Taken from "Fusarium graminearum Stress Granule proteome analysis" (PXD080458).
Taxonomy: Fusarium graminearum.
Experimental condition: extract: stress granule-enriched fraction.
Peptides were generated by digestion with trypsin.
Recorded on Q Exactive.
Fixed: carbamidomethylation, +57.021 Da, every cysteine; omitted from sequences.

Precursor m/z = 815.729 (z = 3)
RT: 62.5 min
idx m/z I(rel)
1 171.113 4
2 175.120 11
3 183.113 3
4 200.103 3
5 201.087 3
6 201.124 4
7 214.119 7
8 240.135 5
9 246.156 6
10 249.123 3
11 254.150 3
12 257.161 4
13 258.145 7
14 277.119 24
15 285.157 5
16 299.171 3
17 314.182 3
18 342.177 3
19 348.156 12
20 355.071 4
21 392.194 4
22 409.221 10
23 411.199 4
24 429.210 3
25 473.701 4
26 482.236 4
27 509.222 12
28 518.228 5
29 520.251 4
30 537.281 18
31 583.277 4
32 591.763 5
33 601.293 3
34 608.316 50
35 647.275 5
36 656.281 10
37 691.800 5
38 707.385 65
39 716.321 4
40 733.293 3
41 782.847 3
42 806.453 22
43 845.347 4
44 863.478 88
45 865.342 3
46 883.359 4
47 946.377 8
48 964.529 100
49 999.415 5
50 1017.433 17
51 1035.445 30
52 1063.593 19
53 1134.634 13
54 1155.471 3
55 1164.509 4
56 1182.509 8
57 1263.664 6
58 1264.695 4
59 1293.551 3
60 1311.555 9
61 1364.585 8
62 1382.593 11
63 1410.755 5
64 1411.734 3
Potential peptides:
- GVGAGSATDM(+15.99)TAFEAVTGVVAQYAR: confident
Molecular formula: C104H165N29O37S; Explained intensity: 87%; Protein: UDP-glucose 6-dehydrogenase (FUG_LOCUS72710, A0A2H3GBE5); Residues: 137-161; Observed mass: 2444.165 Da; Stretches of unproven order: G1-G3, A7-T8, M10-A12
Assignments: y1 at 175.120, y2 at 246.156, y3 at 409.221, y4 at 537.281, y5 at 608.316, y6 at 707.385, y7 at 806.453, y8 at 863.478, y9 at 964.529, y10 at 1063.593, y11 at 1134.634, y12 at 1263.664, y13 at 1410.755, b3 at 214.119, b4 at 285.157, b5 at 342.177, b6 at 429.210, b8 at 601.293, b9 at 716.321, b12 at 1035.445, b13 at 1182.509, b14 at 1311.555, b15 at 1382.593, y3-NH3 at 392.194, y4-NH3 at 520.251, b6-H2O at 411.199, b7-H2O at 482.236, b10-H2O at 845.347, b12-H2O at 1017.433, b13-H2O at 1164.509, b14-H2O at 1293.551, b15-H2O at 1364.585, a4 at 257.161, a5 at 314.182, int(AV) at 171.113, int(VT-H2O) at 183.113, int(AQ) at 200.103, int(EA) at 201.087, int(VT) at 201.124, int(VTG-H2O) at 240.135, int(FE-CO) at 249.123, int(VTG) at 258.145, int(FE) at 277.119, int(VAQ) at 299.171, int(AFE) at 348.156